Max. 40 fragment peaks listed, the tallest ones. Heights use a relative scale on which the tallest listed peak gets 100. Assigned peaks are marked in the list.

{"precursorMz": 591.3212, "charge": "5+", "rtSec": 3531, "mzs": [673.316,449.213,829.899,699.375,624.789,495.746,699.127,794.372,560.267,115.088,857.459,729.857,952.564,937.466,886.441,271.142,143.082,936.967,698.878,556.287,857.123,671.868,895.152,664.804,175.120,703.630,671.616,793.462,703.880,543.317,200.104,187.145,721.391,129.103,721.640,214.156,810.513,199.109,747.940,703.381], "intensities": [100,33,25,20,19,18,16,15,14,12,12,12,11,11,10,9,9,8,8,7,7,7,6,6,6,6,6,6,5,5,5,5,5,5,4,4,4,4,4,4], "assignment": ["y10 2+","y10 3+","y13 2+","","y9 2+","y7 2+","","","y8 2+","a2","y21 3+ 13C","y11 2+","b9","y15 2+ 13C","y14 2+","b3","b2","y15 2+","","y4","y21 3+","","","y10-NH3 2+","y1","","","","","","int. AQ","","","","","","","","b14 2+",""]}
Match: AAQILDRALKTLAELPEEYRDFYAR 99%
Elemental formula: C133H210N36O40
Precursor error: +6.5 ppm
From protein: tRNA wybutosine-synthesizing protein 5 (TYW5, A2RUC4)
Residues: 275-299
Residues whose order the peaks leave open: L5-L9, A13-E14, Y19-D21, F22-A24

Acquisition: Organism(s): Homo sapiens. Proteins were subjected to digestion with trypsin. Fragmentation by HCD.